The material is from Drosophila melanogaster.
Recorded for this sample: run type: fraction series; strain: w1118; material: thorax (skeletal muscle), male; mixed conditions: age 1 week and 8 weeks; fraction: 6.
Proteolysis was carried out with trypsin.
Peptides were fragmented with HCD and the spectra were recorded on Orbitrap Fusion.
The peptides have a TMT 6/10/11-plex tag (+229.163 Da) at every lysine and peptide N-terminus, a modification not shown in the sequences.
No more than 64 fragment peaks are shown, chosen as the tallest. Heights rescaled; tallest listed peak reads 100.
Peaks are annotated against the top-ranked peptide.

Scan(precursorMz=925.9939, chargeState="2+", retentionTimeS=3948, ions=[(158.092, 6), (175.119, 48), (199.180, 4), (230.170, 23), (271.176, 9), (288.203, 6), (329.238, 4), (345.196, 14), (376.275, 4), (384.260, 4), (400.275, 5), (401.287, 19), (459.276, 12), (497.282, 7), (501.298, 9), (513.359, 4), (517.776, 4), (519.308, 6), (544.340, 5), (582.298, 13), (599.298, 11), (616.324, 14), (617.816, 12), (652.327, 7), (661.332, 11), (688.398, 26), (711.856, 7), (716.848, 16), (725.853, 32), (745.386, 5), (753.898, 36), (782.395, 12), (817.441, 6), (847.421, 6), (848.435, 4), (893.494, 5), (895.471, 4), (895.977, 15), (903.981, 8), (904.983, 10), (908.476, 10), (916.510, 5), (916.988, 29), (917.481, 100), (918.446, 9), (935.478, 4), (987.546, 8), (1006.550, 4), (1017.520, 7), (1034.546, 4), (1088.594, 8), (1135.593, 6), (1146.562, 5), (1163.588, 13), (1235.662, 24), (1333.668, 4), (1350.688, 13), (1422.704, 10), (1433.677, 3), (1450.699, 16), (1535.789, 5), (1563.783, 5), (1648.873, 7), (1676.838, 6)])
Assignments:
y1 175.119
y2 288.203
y3 401.287
y6 688.398
y7 817.441
y8 916.510
y9 987.546
y10 1088.594
y11 1235.662
y12 1350.688
y13^2 753.898
b1 345.196
b2 501.298
b3 616.324
b6 935.478
b7 1034.546
b7^2 517.776
b8 1163.588
b8^2 582.298
b9^2 617.816
b10^2 661.332
b11 1450.699
b11^2 725.853
b12 1563.783
b12^2 782.395
y1-NH3 158.092
y2-NH3 271.176
y3-NH3 384.260
y12-NH3 1333.668
b3-NH3 599.298
b4-H2O 745.386
b5-NH3 847.421
b6-NH3 918.446
b7-NH3 1017.520
b8-NH3 1146.562
b10-H2O^2 652.327
b11-NH3 1433.677
b11-H2O^2 716.848
a7 1006.550
a8 1135.593
a11 1422.704
a12 1535.789
p-H2O^2 916.988
p-NH3^2 917.481
tag ion 230.170
Rank 1: DRDFTAVEASELIR (prob. 0.99)
Modified residues: only the fixed ones
Formula: C77[13C]4H132N21[15N]O27
Precursor mass error: -0.2 ppm
Explained intensity: 83%
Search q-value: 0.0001
Protein: Proteasome subunit beta type-4 (Prosbeta7, Q9VNA5)
Protein's organism: Drosophila melanogaster
Measured neutral mass: 1849.973 Da
Order not fixed by the main ion series: none